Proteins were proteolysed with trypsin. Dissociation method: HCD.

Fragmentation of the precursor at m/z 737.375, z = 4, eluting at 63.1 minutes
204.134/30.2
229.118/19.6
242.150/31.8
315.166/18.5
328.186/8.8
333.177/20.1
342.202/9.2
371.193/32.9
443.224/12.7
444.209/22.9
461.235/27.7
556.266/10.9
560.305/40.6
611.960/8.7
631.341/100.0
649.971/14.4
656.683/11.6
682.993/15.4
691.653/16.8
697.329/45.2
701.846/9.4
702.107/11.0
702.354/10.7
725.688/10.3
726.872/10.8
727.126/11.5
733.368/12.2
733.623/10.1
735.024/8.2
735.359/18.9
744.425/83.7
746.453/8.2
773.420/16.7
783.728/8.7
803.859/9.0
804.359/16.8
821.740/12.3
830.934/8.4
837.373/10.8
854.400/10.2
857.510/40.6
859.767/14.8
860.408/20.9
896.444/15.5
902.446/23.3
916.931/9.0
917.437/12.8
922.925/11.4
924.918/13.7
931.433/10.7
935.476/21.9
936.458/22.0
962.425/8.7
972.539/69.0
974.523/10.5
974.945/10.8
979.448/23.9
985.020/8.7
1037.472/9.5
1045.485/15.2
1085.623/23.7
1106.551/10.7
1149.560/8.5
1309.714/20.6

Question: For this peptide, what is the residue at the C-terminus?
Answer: That is lysine (K).

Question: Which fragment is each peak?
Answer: y6 (631.341), y7 (744.425), y9 (972.539), b18^3 (697.329), y8 (857.510), y5 (560.305), b3 (371.193), b2 (242.150), y2 (204.134), y4 (461.235), b8 (979.448), y10 (1085.623), y24^3 (902.446), y4-17 (444.209), y25^3 (935.476), y12 (1309.714), y3 (333.177), int. VE (229.118), b19^3 isotope (735.359), y3-18 (315.166), y14^2 (773.420), b18^2 (1045.485), y4-18 (443.224), y22^3 (821.740), y18^3 (656.683), b16-17^2 (922.925), y20^2 (1106.551), b16^2 (931.433), int. VEI (342.202), b8-17 (962.425), y21^3 (783.728), b10 (1149.560), y15^2 (830.934), b19^3 (735.024)

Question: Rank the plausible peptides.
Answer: (carb)-VVEINHEDLGHDHVSHLDILAVQEGK (0.99)

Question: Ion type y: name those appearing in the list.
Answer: y2, y3, y4, y5, y6, y7, y8, y9, y10, y12, y14, y15, y18, y20, y21, y22, y24 and y25.

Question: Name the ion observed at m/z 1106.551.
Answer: Identity of m/z 1106.551: y20^2 - the last 20 residues (EDLGHDHVSHLDILAVQEGK), charge 2+.

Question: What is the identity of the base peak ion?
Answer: Identity of m/z 631.341: y6 - the last 6 residues (AVQEGK), charge 1+.

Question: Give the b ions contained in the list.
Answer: b2, b3, b8, b10, b16, b18 and b19.